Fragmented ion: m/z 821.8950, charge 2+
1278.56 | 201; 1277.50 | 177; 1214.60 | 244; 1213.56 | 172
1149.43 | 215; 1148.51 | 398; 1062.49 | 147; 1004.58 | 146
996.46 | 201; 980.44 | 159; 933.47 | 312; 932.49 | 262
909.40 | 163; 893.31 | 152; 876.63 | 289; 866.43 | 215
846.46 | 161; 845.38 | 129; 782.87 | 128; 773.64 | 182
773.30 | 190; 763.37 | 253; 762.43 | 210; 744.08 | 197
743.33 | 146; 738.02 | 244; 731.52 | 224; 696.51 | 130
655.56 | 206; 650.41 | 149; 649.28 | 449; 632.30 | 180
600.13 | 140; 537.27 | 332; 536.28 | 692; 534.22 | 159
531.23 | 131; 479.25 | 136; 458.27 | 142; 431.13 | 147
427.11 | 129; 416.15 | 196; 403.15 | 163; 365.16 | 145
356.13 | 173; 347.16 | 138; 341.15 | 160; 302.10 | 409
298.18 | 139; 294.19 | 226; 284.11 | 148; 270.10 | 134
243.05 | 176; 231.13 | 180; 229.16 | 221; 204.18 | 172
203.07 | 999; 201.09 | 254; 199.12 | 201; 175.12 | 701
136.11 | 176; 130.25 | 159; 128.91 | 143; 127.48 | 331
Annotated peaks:
m/z 175.12: a2
m/z 203.07: b2
m/z 284.11: b3-H2O
m/z 294.19: y2
m/z 302.10: b3
m/z 347.16: y3-H2O
m/z 365.16: y3
m/z 403.15: a4
m/z 431.13: b4
m/z 479.25: y4
m/z 536.28: y5
m/z 537.27: y5 M+1
m/z 632.30: y6-NH3
m/z 649.28: y6
m/z 650.41: y6 M+1
m/z 762.43: y7
m/z 909.40: y8
m/z 996.46: y9
m/z 1278.56: b12
Top hit: AMVESESM[Oxidation]LLGNAFK (prob. 0.99)
Modified residues: oxidation on M8
Precursor error: +0.7 ppm
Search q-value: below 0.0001
Taxon: Trichodesmium erythraeum
Order not shown by the fragments: A1-M2, S5-E6, F14-K15

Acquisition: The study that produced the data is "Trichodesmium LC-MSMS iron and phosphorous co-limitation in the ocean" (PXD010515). The sample was sourced from Trichodesmium erythraeum IMS101. Conditions of this sample: strain: IMS101. Proteins were cut into peptides with trypsin. Measured on Orbitrap Fusion. The fragment scans are low resolution (about ±0.5 m/z).